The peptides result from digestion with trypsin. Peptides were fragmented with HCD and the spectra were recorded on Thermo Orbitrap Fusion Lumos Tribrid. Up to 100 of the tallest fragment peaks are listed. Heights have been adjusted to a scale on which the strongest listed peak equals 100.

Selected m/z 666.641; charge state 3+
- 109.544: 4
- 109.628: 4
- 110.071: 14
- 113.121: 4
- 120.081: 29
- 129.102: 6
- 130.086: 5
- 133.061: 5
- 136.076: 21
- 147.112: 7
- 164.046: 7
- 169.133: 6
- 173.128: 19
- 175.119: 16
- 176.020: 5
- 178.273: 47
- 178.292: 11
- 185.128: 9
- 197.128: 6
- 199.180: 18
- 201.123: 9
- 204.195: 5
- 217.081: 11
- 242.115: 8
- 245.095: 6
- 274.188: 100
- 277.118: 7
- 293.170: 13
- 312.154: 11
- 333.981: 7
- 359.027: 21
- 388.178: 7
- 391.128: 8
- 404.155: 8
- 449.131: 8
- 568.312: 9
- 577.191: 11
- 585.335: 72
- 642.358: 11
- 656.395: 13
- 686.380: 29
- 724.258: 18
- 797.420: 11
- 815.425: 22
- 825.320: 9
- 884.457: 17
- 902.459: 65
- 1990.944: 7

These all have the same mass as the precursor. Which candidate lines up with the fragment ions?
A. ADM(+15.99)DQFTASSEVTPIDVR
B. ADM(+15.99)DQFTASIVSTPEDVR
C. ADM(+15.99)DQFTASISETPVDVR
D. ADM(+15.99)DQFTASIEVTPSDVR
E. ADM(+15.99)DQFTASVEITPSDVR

The peptide is ADM(+15.99)DQFTASISETPVDVR (C). The matched b and y ions number 6 for A, 7 for B, 11 for C, 7 for D and 6 for E.

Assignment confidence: 0.99
Explained peaks: Imm-F 120.081 | internal PV-CO 169.133 | internal SI-CO 173.128 | y1 175.119 | internal PV 197.128 | internal SI 201.123 | internal SE 217.081 | y2 274.188 | y5++ 293.170 | internal PVD 312.154 | internal M(+15.99)DQ 391.128 | b4 449.131 | y5-NH3 568.312 | b5 577.191 | y5 585.335 | y6 686.380 | b6 724.258 | y7-H2O 797.420 | y7 815.425 | b7 825.320 | y8-H2O 884.457 | y8 902.459